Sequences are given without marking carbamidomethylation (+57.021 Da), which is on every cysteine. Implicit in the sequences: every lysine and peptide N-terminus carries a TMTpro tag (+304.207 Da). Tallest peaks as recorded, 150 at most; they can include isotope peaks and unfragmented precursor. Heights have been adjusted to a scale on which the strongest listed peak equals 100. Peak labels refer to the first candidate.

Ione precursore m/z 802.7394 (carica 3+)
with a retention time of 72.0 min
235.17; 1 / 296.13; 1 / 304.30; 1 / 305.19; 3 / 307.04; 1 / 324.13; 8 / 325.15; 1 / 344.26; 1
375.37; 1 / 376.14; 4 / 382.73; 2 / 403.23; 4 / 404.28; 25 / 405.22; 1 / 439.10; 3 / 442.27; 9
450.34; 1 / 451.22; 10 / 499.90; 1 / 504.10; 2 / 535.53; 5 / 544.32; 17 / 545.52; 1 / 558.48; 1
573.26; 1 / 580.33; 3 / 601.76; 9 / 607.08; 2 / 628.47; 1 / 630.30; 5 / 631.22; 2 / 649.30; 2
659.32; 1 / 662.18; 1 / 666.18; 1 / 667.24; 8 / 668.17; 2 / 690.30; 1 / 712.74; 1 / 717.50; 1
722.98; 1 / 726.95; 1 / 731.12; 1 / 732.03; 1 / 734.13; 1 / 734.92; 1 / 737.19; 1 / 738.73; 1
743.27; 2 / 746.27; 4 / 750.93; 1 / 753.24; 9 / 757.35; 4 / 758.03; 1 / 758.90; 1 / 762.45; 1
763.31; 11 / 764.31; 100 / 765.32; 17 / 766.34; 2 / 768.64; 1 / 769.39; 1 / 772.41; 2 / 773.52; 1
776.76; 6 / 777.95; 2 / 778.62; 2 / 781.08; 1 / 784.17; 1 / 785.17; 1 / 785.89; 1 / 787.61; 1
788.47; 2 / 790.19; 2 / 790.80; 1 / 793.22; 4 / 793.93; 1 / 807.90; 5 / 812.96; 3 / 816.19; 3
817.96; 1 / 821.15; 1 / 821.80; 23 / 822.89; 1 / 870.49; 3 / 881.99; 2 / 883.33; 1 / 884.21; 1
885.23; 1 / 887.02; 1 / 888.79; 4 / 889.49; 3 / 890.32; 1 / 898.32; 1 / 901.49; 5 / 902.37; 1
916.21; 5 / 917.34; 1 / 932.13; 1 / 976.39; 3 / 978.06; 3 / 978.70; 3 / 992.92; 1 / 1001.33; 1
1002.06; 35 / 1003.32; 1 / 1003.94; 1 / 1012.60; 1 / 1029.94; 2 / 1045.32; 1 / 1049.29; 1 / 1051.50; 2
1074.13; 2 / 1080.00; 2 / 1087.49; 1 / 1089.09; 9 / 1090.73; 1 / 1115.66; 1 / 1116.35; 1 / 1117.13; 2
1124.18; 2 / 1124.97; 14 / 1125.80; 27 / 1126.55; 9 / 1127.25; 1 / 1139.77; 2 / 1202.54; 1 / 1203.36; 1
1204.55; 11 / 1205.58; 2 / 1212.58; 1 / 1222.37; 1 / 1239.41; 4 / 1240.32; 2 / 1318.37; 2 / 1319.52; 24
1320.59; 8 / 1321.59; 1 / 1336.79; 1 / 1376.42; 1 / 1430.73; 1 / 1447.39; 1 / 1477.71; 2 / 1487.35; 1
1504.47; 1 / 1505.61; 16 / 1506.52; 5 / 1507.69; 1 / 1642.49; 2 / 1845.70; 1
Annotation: 451.22 is y(1) +K, 580.33 is y(2) +E, 667.24 is y(3) +S, 764.31 is y(4) +P, 382.73 is y(4)^2, 901.49 is y(5) +H, 544.32 is y(6)^2 +W, 601.76 is y(7)^2 +D, 888.79 is y(11)^2, 1002.06 is y(13)^2 +PE, 404.28 is b(1) +V, 630.30 is b(3) +PE, 976.39 is b(5) +WC, 1204.55 is b(7) +LD, 1319.52 is b(8) +D, 1505.61 is b(9) +W, 753.24 is b(9)^2, 821.80 is b(10)^2 +H, 870.49 is b(11)^2 +P, 746.27 is y(4)-18, 442.27 is y(5)-18^2, 812.96 is b(10)-18^2, 376.14 is a(1), 788.47 is a(4), 405.22 is b(1) iso1, 631.22 is b(3) iso1, 668.17 is y(3) iso1, 765.32 is y(4) iso1, 902.37 is y(5) iso1, 1205.58 is b(7) iso1, 1320.59 is b(8) iso1, 1506.52 is b(9) iso1
Candidate: VPEWCLDDWHPSEK (prob. 99%)
Mods: only the fixed ones | Elemental formula: C97[13C]14H162N22[15N]4O31S | Monoisotopic mass: 2405.1971 Da | Cleavages seen: 10 of 13 | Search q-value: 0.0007 | Source protein: NADH dehydrogenase [ubiquinone] 1 beta subcomplex subunit 9 (NDUFB9, Q9Y6M9) | Position in protein: 99-112 | Taxon: Homo sapiens | Measured neutral mass: 2405.196 Da

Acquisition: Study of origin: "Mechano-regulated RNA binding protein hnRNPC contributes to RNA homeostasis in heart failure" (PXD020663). Sample source (organism): Homo sapiens. Digested with trypsin. Instrument used: Orbitrap Fusion Lumos. Fragmentation used: CID. Expect fragment mass errors of up to 0.5 m/z.